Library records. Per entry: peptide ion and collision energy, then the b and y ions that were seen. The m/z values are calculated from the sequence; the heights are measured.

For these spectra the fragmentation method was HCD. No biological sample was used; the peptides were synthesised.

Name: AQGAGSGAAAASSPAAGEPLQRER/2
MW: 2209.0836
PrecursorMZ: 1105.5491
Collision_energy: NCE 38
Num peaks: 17
175.12 100 y1
200.10 36 b2
257.12 78 b3
304.16 15 y2
472.22 18 b6
600.27 20 b8
655.84 15 y12 2+
671.31 22 b9
742.35 17 b10
798.46 71 y6
941.97 20 y20 2+
977.49 15 y21 2+
984.52 20 y8
1006.00 24 y22 2+
1223.65 34 y11
1310.68 14 y12
1468.75 14 y14

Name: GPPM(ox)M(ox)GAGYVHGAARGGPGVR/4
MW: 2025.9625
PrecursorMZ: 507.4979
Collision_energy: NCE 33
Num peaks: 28
155.08 38 b2
175.12 15 y1
252.13 5 b3
345.52 39 y11 3+
378.55 5 y12 3+
385.23 2 y8 2+
399.17 2 b4
420.74 4 y9 2+
428.26 2 y4
432.90 3 y13 3+
449.25 70 y10 2+
451.91 5 y14 3+
475.59 4 y15 3+
494.60 9 y16 3+
517.78 80 y11 2+
542.30 5 y6
543.61 10 y17 3+
567.32 29 y12 2+
592.62 18 y18 3+
624.97 100 y19 3+
648.85 10 y13 2+
677.36 48 y14 2+
712.88 18 y15 2+
731.29 3 b8
741.39 61 y16 2+
814.91 34 y17 2+
888.43 4 y18 2+
894.35 2 b9

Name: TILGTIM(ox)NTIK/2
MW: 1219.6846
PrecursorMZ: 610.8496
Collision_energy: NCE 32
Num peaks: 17
147.11 9 y1
215.14 100 b2
260.20 3 y2
328.22 6 b3
361.24 3 y3
368.21 2 y6 2+
385.24 2 b4
418.73 5 y7 2+
447.24 1 y8 2+
475.29 9 y4
503.78 13 y9 2+
622.32 22 y5
735.41 17 y6
836.45 15 y7
860.45 2 b8
893.48 71 y8
1006.56 77 y9

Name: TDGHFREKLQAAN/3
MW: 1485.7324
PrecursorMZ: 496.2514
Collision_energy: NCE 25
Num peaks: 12
133.06 58 y1
204.10 6 y2
217.08 23 b2
411.16 6 b4
538.80 6 y9 2+
542.78 3 b9 2+
606.81 13 b10 2+
607.33 13 y10 2+
635.84 55 y11 2+
642.33 39 b11 2+
677.85 100 b12 2+
693.35 29 y12 2+

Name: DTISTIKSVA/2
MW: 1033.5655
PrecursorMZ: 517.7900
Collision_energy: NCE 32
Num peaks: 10
189.12 5 y2
217.08 81 b2
330.17 8 b3
404.25 59 y4
417.20 7 b4
618.38 25 y6
631.33 6 b6
705.41 100 y7
818.50 23 y8
846.46 39 b8

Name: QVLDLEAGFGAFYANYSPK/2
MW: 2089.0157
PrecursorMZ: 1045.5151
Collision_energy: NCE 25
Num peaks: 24
228.13 25 b2
244.17 24 y2
331.20 24 y3
341.22 7 b3
456.25 20 b4
569.33 10 b5
608.30 18 y5
679.34 8 y6
698.37 29 b6
769.41 23 b7
826.43 18 b8
842.40 20 y7
973.50 7 b9
989.47 33 y8
1060.51 20 y9
1117.53 78 y10
1248.63 8 b12
1264.60 38 y11
1321.62 100 y12
1392.66 83 y13
1521.70 50 y14
1634.78 18 y15
1749.81 19 y16
1862.90 21 y17

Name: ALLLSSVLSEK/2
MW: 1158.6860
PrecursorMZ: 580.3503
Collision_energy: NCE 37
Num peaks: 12
147.11 9 y1
185.13 100 b2
276.16 9 y2
298.21 37 b3
363.19 44 y3
411.30 2 b4
476.27 27 y4
575.34 7 y5
662.37 13 y6
749.40 50 y7
862.49 30 y8
975.57 16 y9

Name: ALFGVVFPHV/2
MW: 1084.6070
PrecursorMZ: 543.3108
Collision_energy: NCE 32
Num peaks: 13
185.13 28 b2
255.15 32 y2
332.20 4 b3
349.21 2 y6 2+
352.20 100 y3
389.22 7 b4
451.25 4 y8 2+
488.29 4 b5
499.27 26 y4
598.33 29 y5
697.40 9 y6
754.42 40 y7
901.49 26 y8

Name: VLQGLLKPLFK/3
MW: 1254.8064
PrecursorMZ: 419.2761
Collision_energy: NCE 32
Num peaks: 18
147.11 38 y1
213.16 17 b2
252.66 5 y4 2+
294.18 54 y2
341.22 1 b3
373.25 2 y6 2+
398.24 3 b4
407.27 8 y3
429.79 4 y7 2+
458.30 15 y8 2+
504.32 100 y4
522.33 14 y9 2+
578.88 8 y10 2+
632.41 28 y5
745.50 18 y6
858.58 6 y7
915.60 32 y8
1043.66 1 y9